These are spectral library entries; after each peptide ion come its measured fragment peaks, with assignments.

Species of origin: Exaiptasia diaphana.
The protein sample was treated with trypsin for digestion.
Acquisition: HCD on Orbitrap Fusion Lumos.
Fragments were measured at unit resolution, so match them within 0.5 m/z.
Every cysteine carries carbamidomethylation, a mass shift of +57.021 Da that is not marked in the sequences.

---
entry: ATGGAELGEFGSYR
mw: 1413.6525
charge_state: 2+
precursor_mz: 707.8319
mz: [120.10,129.10,130.16,136.10,143.15,145.06,147.10,157.14,169.07,171.17,173.08,175.16,183.18,185.17,186.08,197.18,199.10,200.17,201.12,217.16,227.16,243.09,244.18,246.18,254.19,258.11,272.17,276.20,300.26,404.27,464.49,495.32,496.24,518.30,549.36,565.40,600.31,608.44,619.30,629.35,680.48,718.37,758.53,778.59,789.42,799.45,815.39,816.44,900.50,902.54,928.53,929.53,957.52,958.46,1044.58,1045.58,1057.56,1058.57,1115.66,1116.57,1214.67,1215.69,1242.61,1243.58]
intensity: [28,44,20,25,21,15,21,19,12,22,100,18,14,18,13,13,15,14,79,12,15,13,20,12,14,14,25,12,25,12,16,35,15,13,13,18,12,29,13,24,17,17,13,12,18,12,69,17,13,25,41,12,25,14,42,28,28,12,43,19,31,13,20,14]
annotation: ["imm(F)",null,null,"imm(Y)",null,"a2",null,"y1-H2O",null,null,"b2","y1",null,null,null,null,null,null,null,null,null,null,null,null,null,null,null,null,null,null,null,null,null,null,null,null,"b7",null,null,"y5",null,null,"y6",null,null,null,"y7","y7 13C",null,null,"y8","y8 13C",null,null,null,null,"y9","y9 13C",null,null,null,null,"y12","y12 13C"]
Assignment confidence: very strong

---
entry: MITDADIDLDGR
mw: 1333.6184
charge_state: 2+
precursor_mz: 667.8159
mz: [120.12,129.15,130.12,136.13,143.17,147.18,157.14,159.09,172.13,173.17,175.21,185.18,187.17,197.22,199.16,201.15,213.14,215.17,217.10,218.08,232.19,242.20,243.20,244.22,245.17,255.16,258.16,288.24,314.24,330.17,358.18,359.21,373.19,403.21,428.34,460.31,469.40,575.29,580.36,590.40,591.41,658.58,688.41,689.47,703.51,709.37,777.58,780.47,803.52,817.50,818.51,865.51,874.51,875.51,909.52,948.52,949.51,989.51,990.56,1022.55,1090.56,1091.56,1151.61,1222.67]
intensity: [35,46,18,36,15,17,17,16,25,14,26,33,17,14,12,22,13,18,100,14,30,14,15,29,25,13,15,18,19,12,22,14,13,13,13,15,17,26,13,47,18,14,25,13,20,15,14,30,25,36,18,15,34,14,32,51,29,26,12,21,75,35,19,14]
annotation: [null,null,null,null,null,null,"y1-H2O",null,null,null,"y1",null,null,null,null,null,null,"y2-NH3","a2",null,"y2",null,null,null,"b2",null,null,null,null,"y3-NH3",null,null,null,null,null,"y4",null,"y5",null,null,null,null,"y6","y6 13C",null,null,null,null,"y7",null,null,null,"y8",null,null,null,null,"y9","y9 13C",null,"y10","y10 13C",null,null]
Assignment confidence: very strong

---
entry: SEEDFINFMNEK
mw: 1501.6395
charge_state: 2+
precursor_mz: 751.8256
mz: [120.09,129.11,130.12,136.15,143.05,147.16,157.12,159.06,169.07,171.12,173.16,175.17,183.12,185.20,187.18,189.07,199.22,200.17,201.16,215.19,217.17,244.18,249.18,262.10,270.18,304.22,310.24,339.25,346.27,381.24,390.23,393.26,416.23,452.30,461.13,521.32,526.41,532.23,563.33,580.28,645.45,668.32,686.35,693.49,703.38,758.54,782.34,783.51,792.56,863.46,886.49,893.50,895.45,896.49,957.53,1042.57,1050.65,1051.62,1101.61,1102.64,1110.61,1157.56,1225.61,1289.72]
intensity: [56,66,40,100,25,34,27,23,39,30,29,45,23,24,27,63,29,29,60,31,71,30,32,31,23,33,25,44,30,24,39,27,24,26,24,36,38,26,25,37,47,27,24,41,29,24,59,32,33,29,25,41,54,23,37,28,43,24,41,24,24,25,31,47]
annotation: ["imm(F)","y1-H2O",null,null,null,"y1",null,null,null,null,null,null,null,null,null,"a2","b2-H2O",null,null,null,"b2",null,null,null,null,null,null,null,"b3",null,"y3",null,null,null,"b4","y4",null,null,null,"a5",null,"y5",null,null,"b6-H2O",null,"y6","y6 13C",null,null,null,null,"y7","y7 13C",null,"y8",null,null,null,null,null,"y9",null,null]
Assignment confidence: very strong

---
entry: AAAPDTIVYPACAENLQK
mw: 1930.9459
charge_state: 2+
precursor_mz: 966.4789
mz: [126.06,129.12,130.11,136.12,143.08,147.15,204.12,213.16,214.19,226.15,244.13,245.06,252.06,258.15,275.33,296.18,302.17,314.16,329.23,331.13,371.19,389.23,399.26,409.17,427.29,457.18,477.28,498.32,502.30,506.29,508.39,526.35,529.27,534.21,552.25,569.29,570.36,588.40,605.35,622.36,631.36,643.31,689.38,739.36,752.38,753.46,756.53,760.53,863.52,884.50,937.54,948.41,1030.56,1031.58,1052.56,1153.60,1154.61,1181.68,1193.60,1194.61,1266.69,1267.66,1292.68,1293.71]
intensity: [15,37,15,25,13,18,12,19,11,13,21,18,15,16,12,25,18,36,11,12,25,23,15,18,21,13,15,11,14,13,13,14,12,19,19,14,11,14,17,12,12,15,11,12,17,16,19,12,14,13,14,13,100,37,18,29,14,11,60,22,28,22,27,21]
annotation: [null,"y1-H2O",null,"imm(Y)","b2","y1",null,null,null,null,null,null,null,"y2-NH3","y2",null,null,null,null,null,"y3-NH3",null,null,null,null,null,null,null,"y4",null,null,null,null,null,null,null,null,null,null,"b7-H2O","y5",null,null,"b8",null,null,null,null,null,"b9-H2O",null,null,"y9","y9 13C","b11-H2O",null,null,null,"y10","y10 13C",null,null,"y11","y11 13C"]
Assignment confidence: very strong

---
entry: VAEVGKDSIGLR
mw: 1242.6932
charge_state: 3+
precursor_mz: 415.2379
mz: [120.09,129.11,130.09,136.07,143.11,147.14,155.10,157.11,159.09,171.15,173.12,175.14,183.13,185.16,186.14,187.14,197.08,199.15,201.14,213.13,214.13,215.05,229.19,233.18,243.18,246.21,249.22,256.14,272.06,283.29,288.18,300.27,323.61,327.14,340.29,345.36,354.56,358.27,359.19,360.13,387.23,395.30,397.30,398.21,423.39,425.28,458.23,473.06,519.21,524.28,525.37,528.50,545.40,547.30,571.40,572.55,573.36,616.39,646.47,660.40,661.39,715.37,845.51,846.60]
intensity: [56,100,22,29,55,25,19,22,13,32,23,50,18,33,31,19,16,26,51,16,13,15,14,13,14,23,14,13,13,13,21,17,15,16,14,30,13,13,15,17,13,20,15,14,30,13,15,30,13,14,19,36,30,13,13,36,20,21,13,57,17,13,52,26]
annotation: [null,null,null,null,"a2",null,null,"y1-H2O",null,"b2","y3(2+)","y1",null,null,null,null,null,null,null,null,null,null,null,null,null,null,null,null,null,null,"y2","b3",null,null,null,"y3",null,null,null,null,null,null,null,null,"y8(2+)",null,"y4","y9(2+)",null,null,null,null,"y5",null,null,null,null,null,null,"y6","y6 13C",null,"y8","y8 13C"]
Assignment confidence: very strong

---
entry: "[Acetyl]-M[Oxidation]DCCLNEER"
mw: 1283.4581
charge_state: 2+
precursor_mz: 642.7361
mz: [129.15,130.11,133.09,136.17,147.09,169.13,175.14,185.11,190.12,201.13,209.10,213.15,226.13,228.19,235.18,242.16,243.21,244.20,246.22,258.17,276.20,286.20,301.27,304.19,318.24,357.38,369.27,414.30,431.35,437.52,440.39,470.46,487.28,515.34,522.08,529.40,547.34,559.45,616.49,624.39,625.34,626.29,632.47,633.57,634.54,660.45,661.50,702.44,765.49,792.47,793.33,820.41,845.46,846.55,873.45,874.49,940.41,979.48,980.50,1041.66,1042.63,1043.63,1095.49,1096.47]
intensity: [100,30,26,18,35,14,31,16,38,13,19,14,14,12,15,13,12,13,21,12,13,13,26,16,18,18,14,15,26,30,16,16,13,14,20,13,24,14,13,12,21,23,15,18,16,19,16,23,13,14,13,31,13,13,16,26,12,12,20,23,43,18,39,22]
annotation: [null,null,null,null,null,null,"y1",null,"b1",null,null,null,null,null,null,null,null,null,null,null,null,"y2-H2O",null,"y2",null,null,null,null,null,null,null,null,null,null,null,null,"y4",null,null,null,"b4",null,null,null,null,"y5",null,null,null,null,null,"y6",null,null,null,null,null,null,"y7",null,null,null,"y8","y8 13C"]
Assignment confidence: very strong